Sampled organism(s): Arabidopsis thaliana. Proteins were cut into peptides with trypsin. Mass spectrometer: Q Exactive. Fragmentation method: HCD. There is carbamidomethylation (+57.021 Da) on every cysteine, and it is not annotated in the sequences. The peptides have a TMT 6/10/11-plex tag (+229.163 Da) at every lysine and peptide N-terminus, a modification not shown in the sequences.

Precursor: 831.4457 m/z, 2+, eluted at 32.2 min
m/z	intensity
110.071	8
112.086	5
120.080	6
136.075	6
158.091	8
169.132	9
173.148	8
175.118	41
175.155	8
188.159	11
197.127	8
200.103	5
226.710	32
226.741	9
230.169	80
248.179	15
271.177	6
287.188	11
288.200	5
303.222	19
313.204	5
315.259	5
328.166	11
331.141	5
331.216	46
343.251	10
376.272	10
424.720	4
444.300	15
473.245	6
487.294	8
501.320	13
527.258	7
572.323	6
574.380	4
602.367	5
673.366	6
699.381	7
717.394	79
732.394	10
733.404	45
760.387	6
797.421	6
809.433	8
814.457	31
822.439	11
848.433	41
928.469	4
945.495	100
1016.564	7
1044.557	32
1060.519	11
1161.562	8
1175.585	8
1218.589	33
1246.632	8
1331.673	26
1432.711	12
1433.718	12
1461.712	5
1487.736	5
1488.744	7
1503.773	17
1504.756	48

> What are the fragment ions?
Imm-R-NH3 at 112.09; y1-NH3 at 158.09; PV-CO internal at 169.13; y1 at 175.12; PV internal at 197.13; AQ internal at 200.10; whole tag at 230.17; y2-NH3 at 271.18; y2 at 288.20; a1 at 303.22; MPV internal at 328.17; MAQ internal at 331.14; b1 at 331.22; b2 at 444.30; y8(2+) at 473.25; y4 at 487.29; b3 at 501.32; PVMAQ internal at 527.26; a4 at 574.38; b4 at 602.37; b5-H2O at 699.38; b5 at 717.39; y7-NH3 at 797.42; y7 at 814.46; precursor-H2O(2+) at 822.44; b6 at 848.43; y8-NH3 at 928.47; b7 at 945.50; a8 at 1016.56; b8 at 1044.56; y9 at 1060.52; y10 at 1161.56; b9 at 1175.59; y11 at 1218.59; b10 at 1246.63; y12 at 1331.67

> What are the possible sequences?
TLGTDMPVMAQIR
Certainty: 0.99

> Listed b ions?
b1, b2, b3, b4, b5, b6, b7, b8, b9 and b10.

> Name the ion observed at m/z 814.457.
m/z 814.457 is identified as y7, representing the last 7 residues (PVMAQIR), charge 1+.